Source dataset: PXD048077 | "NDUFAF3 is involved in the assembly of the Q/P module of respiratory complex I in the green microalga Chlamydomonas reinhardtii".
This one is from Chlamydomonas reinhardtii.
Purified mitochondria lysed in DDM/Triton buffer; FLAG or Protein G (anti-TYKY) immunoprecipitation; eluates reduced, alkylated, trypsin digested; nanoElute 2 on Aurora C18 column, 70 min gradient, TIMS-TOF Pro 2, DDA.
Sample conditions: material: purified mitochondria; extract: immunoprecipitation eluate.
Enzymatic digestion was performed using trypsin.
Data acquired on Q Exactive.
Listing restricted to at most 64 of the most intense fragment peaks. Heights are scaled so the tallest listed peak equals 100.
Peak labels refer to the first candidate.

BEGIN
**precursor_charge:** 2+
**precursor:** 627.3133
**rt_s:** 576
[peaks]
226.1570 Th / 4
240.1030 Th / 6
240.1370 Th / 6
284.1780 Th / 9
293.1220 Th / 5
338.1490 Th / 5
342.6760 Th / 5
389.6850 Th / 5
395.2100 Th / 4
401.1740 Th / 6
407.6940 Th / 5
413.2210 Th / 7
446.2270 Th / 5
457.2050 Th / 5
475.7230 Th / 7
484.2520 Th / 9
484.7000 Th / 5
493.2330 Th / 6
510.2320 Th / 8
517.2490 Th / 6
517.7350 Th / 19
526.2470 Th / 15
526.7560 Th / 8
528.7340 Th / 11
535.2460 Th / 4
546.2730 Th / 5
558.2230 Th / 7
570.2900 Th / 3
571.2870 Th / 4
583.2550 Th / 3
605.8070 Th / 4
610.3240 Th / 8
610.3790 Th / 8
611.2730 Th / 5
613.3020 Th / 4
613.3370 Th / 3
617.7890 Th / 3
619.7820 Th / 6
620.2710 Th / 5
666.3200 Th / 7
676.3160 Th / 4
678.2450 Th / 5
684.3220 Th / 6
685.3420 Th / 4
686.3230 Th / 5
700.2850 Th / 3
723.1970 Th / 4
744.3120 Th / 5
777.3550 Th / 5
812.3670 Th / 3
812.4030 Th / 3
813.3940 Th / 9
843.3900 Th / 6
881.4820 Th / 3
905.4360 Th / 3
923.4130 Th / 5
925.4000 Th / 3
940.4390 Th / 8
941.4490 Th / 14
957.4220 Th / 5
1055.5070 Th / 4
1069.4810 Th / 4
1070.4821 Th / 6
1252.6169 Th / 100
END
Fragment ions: 342.68 (y6++), 395.21 (y3-H2O), 413.22 (y3), 484.25 (y4), 526.25 (y9-H2O++), 535.25 (y9++), 570.29 (b5), 613.30 (y5), 666.32 (y6-H2O), 684.32 (y6), 812.40 (y7), 923.41 (y8-NH3), 940.44 (y8), 1069.48 (y9)
Match: ALEQQAEAEHK (0.99)
Mods: none | Molecular formula: C52H84N16O20 | Monoisotopic mass: 1252.6048 Da | Error: +5.8 ppm | Intensity explained: 18% | Bond coverage: 7 of 10 | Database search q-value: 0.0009 | Species: Chlamydomonas reinhardtii | Observed mass: 1252.612 Da | Order taken from the database: A1-L2, E9-K11